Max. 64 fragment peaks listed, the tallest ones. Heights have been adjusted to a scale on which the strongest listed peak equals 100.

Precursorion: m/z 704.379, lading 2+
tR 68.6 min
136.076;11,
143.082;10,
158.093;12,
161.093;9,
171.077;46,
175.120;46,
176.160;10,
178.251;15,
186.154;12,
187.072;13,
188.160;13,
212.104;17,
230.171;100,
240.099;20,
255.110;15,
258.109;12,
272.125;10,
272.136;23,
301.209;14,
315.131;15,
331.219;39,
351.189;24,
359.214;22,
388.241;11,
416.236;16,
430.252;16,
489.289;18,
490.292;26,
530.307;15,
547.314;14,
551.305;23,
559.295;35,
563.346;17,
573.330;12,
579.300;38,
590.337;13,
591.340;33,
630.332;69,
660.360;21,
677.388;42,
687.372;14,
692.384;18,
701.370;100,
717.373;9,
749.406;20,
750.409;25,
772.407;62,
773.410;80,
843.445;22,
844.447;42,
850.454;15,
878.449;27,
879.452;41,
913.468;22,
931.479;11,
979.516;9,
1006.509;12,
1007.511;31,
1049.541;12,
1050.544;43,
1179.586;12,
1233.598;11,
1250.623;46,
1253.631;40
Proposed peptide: [TMT6plex]-EGYLGEQINR (confidence 0.99)
Share of listed intensity explained: 29%; Bonds covered: 8 of 9; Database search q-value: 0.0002; Neutral mass: 1406.743 Da
Peaks accounted for: 175.120 (y1); 530.307 (y4); 1049.541 (y9); 359.214 (b1); 416.236 (b2); 579.300 (b3); 692.384 (b4); 749.406 (b5); 878.449 (b6); 1006.509 (b7); 158.093 (y1-NH3); 272.136 (y2-NH3); 331.219 (a1); 388.241 (a2); 551.305 (a3); 850.454 (a6); 315.131 (GEQ internal); 136.076 (immonium Y); 230.171 (intact tag)

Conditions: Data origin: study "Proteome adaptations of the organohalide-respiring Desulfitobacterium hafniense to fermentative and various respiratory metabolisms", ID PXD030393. The specimen is from Desulfitobacterium hafniense DCB-2. The sample: strain: DCB-2; material: cells; extract: OFF-Gel peptide fraction; fraction: 02. Proteins were subjected to digestion with trypsin. Measured on Orbitrap Fusion Lumos (HCD).